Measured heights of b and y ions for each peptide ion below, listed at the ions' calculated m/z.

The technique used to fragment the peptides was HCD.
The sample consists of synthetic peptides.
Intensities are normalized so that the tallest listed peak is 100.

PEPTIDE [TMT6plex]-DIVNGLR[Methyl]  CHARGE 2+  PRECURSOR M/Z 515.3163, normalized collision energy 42
> 841.498 7% "b6"
> 728.414 56% "b5"
> 685.436 42% "y6"
> 671.393 28% "b4"
> 572.352 13% "y5"
> 557.350 43% "b3"
> 473.283 8% "y4"
> 458.281 64% "b2"
> 359.240 8% "y3"
> 345.197 77% "b1"
> 302.219 2% "y2"
> 189.135 100% "y1"

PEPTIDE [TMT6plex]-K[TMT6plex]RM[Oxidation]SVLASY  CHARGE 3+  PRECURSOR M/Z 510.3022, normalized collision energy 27
> 674.413 45% "b8^2"
> 630.897 55% "b7^2"
> 595.378 26% "b6^2"
> 538.836 6% "b5^2"
> 489.302 100% "b4^2"
> 340.150 1% "y3"
> 269.113 28% "y2"
> 182.081 31% "y1"

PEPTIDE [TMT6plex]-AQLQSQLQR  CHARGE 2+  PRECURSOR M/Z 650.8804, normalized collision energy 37
> 1126.642 32% "b8"
> 1000.553 50% "y8"
> 998.583 34% "b7"
> 885.499 77% "b6"
> 872.495 39% "y7"
> 759.411 27% "y6"
> 757.441 35% "b5"
> 670.409 71% "b4"
> 631.352 30% "y5"
> 544.320 8% "y4"
> 542.350 50% "b3"
> 429.266 77% "b2"
> 416.262 12% "y3"
> 303.178 10% "y2"
> 301.207 61% "b1"
> 175.119 100% "y1"

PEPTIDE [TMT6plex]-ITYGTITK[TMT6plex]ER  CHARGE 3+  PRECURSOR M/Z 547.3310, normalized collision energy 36
> 1297.731 11% "y9"
> 1196.684 8% "y8"
> 1033.620 15% "y7"
> 979.566 3% "b7"
> 976.599 4% "y6"
> 878.518 9% "b6"
> 875.551 5% "y5"
> 765.434 52% "b5"
> 762.467 14% "y4"
> 733.437 100% "b9^2"
> 668.916 22% "b8^2"
> 664.387 31% "b4"
> 661.419 5% "y3"
> 649.369 89% "y9^2"
> 607.365 12% "b3"
> 598.845 17% "y8^2"
> 517.314 13% "y7^2"
> 488.803 5% "y6^2"
> 444.302 24% "b2"
> 438.279 6% "y5^2"
> 381.737 7% "y4^2"
> 343.254 36% "b1"
> 331.213 5% "y3^2"
> 304.162 6% "y2"
> 175.119 95% "y1"

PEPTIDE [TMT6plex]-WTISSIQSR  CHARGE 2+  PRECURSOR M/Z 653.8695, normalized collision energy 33
> 1045.588 20% "b7"
> 917.529 32% "b6"
> 891.489 86% "y8"
> 804.445 55% "b5"
> 790.442 32% "y7"
> 717.413 27% "b4"
> 677.358 43% "y6"
> 630.381 42% "b3"
> 590.326 17% "y5"
> 517.297 47% "b2"
> 503.294 9% "y4"
> 416.250 89% "b1"
> 390.210 9% "y3"
> 262.151 14% "y2"
> 175.119 100% "y1"

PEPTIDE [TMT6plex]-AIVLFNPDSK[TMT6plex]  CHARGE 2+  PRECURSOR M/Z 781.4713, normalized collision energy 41
> 1261.735 2% "y9"
> 1148.651 5% "y8"
> 1099.635 2% "b8"
> 1049.583 10% "y7"
> 936.499 14% "y6"
> 887.555 14% "b6"
> 789.430 18% "y5"
> 773.512 19% "b5"
> 675.387 60% "y4"
> 626.444 57% "b4"
> 578.335 6% "y3"
> 513.360 93% "b3"
> 463.308 80% "y2"
> 414.291 100% "b2"
> 376.276 16% "y1"
> 301.207 89% "b1"

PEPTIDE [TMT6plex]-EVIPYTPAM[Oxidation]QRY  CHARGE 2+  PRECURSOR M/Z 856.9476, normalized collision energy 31
> 1354.682 6% "y11"
> 1255.614 8% "y10"
> 1247.654 2% "b9"
> 1142.530 45% "y9"
> 1100.619 4% "b8"
> 1045.477 2% "y8"
> 932.529 19% "b6"
> 882.414 3% "y7"
> 831.481 12% "b5"
> 781.366 6% "y6"
> 766.411 4% "b11^2"
> 668.418 3% "b4"
> 571.365 100% "b3"
> 466.241 4% "y3"
> 458.281 74% "b2"
> 359.213 38% "b1"
> 338.182 1% "y2"

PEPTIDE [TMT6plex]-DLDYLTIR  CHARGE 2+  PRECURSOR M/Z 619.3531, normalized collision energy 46
> 893.509 8% "y7"
> 849.456 9% "b5"
> 780.425 3% "y6"
> 736.371 34% "b4"
> 665.398 28% "y5"
> 573.308 100% "b3"
> 502.335 4% "y4"
> 458.281 10% "b2"
> 389.251 4% "y3"
> 345.197 27% "b1"
> 288.203 7% "y2"
> 175.119 59% "y1"

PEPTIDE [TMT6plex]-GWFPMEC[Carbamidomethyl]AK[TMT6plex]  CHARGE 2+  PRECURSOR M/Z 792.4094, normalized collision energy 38
> 1137.506 5% "b7"
> 1111.548 16% "y7"
> 977.475 13% "b6"
> 964.479 100% "y6"
> 867.427 15% "y5"
> 848.433 5% "b5"
> 736.386 22% "y4"
> 620.339 71% "b3"
> 607.344 30% "y3"
> 482.743 6% "y6^2"
> 473.271 93% "b2"
> 447.313 17% "y2"
> 376.276 44% "y1"
> 287.192 47% "b1"